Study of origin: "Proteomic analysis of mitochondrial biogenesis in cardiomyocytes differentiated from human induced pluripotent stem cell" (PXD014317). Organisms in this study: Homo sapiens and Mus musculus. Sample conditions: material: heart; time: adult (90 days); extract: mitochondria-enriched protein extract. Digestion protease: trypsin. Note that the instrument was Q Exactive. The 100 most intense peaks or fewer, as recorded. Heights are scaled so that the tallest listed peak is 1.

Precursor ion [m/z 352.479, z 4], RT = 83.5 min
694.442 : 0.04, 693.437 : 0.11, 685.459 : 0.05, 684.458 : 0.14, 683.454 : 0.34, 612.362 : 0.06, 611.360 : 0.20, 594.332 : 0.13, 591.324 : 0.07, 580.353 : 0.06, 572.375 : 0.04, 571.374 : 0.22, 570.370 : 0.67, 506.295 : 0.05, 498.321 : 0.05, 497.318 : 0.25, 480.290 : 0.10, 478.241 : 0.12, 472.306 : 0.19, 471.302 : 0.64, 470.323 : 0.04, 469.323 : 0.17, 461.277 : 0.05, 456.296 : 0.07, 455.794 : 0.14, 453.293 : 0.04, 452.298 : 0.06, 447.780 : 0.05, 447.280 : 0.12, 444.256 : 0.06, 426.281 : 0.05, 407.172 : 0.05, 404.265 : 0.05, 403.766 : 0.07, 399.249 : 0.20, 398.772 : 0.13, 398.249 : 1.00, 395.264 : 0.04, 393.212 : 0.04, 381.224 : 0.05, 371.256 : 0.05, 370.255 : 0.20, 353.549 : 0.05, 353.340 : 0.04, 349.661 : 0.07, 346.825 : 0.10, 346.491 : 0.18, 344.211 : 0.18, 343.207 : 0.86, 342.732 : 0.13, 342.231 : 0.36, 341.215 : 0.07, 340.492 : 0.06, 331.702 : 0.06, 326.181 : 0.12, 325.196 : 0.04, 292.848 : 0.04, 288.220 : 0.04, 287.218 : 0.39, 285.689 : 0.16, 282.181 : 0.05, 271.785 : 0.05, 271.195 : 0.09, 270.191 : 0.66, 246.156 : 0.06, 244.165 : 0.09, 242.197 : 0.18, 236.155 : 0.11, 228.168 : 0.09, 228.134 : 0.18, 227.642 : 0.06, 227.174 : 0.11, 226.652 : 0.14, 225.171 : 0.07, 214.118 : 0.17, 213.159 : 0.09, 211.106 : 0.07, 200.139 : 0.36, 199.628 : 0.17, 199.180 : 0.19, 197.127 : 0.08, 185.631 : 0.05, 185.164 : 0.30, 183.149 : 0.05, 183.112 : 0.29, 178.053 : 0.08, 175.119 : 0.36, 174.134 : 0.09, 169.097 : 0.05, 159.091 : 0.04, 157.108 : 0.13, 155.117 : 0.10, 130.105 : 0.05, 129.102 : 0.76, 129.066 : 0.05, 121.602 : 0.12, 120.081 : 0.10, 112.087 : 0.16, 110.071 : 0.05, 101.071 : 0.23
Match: RLQVNILVKPAR [0.99]
Mods: none
Chemical formula: C63H115N21O15
Bond coverage: 10 of 11
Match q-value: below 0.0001
Organism: Mus musculus
Neutral mass: 1405.887 Da
Residues whose order the peaks leave open: R1-L2
Matched peaks: b3+ = 398.249 | y3+ = 343.207 | y5+ = 570.370 | b2+ = 270.191 | y4+ = 471.302 | int QV-CO = 200.139 | y6++ = 342.231 | y1+ = 175.119 | y6+ = 683.454 | int LV-CO = 185.164 | b4+ = 497.318 | immonium Q = 101.071 | y5+ 13C = 571.374 | b3+ 13C = 399.249 | a3+ = 370.255 | b5+ = 611.360 | y4+ 13C = 472.306 | int IL-CO = 199.180 | int QV = 228.134 | a2+ = 242.197 | y3+ 13C = 344.211 | a4+ = 469.323 | b3++ = 199.628 | int VN = 214.118 | y5++ = 285.689 | immonium R-NH3 = 112.087 | y6+ 13C = 684.458 | y8++ = 455.794 | y6++ 13C = 342.732 | y7++ = 398.772 | b5-NH3+ = 594.332 | y1-H2O+ = 157.108 | y8-NH3++ = 447.280 | y3-NH3+ = 326.181 | y4++ = 236.155 | int IL = 227.174 | b4-NH3+ = 480.290 | int VK = 228.168 | int LV = 213.159 | b2+ 13C = 271.195 | y8++ 13C = 456.296 | int LQV = 341.215 | b5+ 13C = 612.362 | y2+ = 246.156 | y4-NH3++ = 227.642 | b3-NH3+ = 381.224 | y8-NH3++ 13C = 447.780 | b4+ 13C = 498.321 | a3+ 13C = 371.256 | int PA = 169.097 | y6+ 13C2 = 685.459 | y5+ 13C2 = 572.375 | a4+ 13C = 470.323 | y4-H2O+ = 453.293 | y3-H2O+ = 325.196